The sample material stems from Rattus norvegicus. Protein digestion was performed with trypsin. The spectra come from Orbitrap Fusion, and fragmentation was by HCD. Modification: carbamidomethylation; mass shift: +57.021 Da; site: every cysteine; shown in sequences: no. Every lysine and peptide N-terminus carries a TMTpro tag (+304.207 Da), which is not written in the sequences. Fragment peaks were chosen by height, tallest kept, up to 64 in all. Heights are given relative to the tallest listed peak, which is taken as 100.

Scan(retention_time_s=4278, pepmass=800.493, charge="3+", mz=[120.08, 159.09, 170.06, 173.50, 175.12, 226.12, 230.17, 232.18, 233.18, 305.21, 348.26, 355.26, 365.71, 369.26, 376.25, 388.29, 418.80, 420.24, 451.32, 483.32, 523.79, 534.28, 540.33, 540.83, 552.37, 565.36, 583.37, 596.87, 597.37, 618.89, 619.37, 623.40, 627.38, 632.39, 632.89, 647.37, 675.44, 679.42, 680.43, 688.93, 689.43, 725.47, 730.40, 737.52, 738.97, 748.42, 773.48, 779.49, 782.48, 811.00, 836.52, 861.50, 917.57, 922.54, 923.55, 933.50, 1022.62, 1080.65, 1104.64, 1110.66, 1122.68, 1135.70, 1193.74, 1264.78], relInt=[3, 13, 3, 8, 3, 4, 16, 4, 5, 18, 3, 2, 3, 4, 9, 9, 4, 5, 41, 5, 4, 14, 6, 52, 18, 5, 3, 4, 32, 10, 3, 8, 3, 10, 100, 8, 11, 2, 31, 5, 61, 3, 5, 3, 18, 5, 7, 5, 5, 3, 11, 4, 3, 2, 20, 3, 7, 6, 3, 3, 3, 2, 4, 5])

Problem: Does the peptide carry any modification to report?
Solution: Modifications to report: none.

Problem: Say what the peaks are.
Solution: 451.32 (y1), 552.37 (y2), 623.40 (y3), 680.43 (y4), 779.49 (y5), 836.52 (y6), 923.55 (y7), 1022.62 (y8), 1135.70 (y9), 737.52 (b1), 369.26 (b1++), 418.80 (b2++), 483.32 (b3++), 1080.65 (b4), 540.83 (b4++), 1193.74 (b5), 597.37 (b5++), 1264.78 (b6), 632.89 (b6++), 689.43 (b7++), 738.97 (b8++), 782.48 (b9++), 811.00 (b10++), 773.48 (b9-H2O++), 305.21 (cleaved tag)

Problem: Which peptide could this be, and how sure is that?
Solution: {"KVEDLALVSGVGATK": "very strong, 99%"}

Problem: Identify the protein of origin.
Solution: Endonuclease/exonuclease/phosphatase family domain-containing protein 1 (Eepd1, Q5XI74), residues 76 to 90.

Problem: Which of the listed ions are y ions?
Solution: y1, y2, y3, y4, y5, y6, y7, y8 and y9.

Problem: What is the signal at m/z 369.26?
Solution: Identity of m/z 369.26: b1++ - the first residue (K), charge 2+.

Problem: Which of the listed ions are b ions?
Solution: b1, b2, b3, b4, b5, b6, b7, b8, b9 and b10.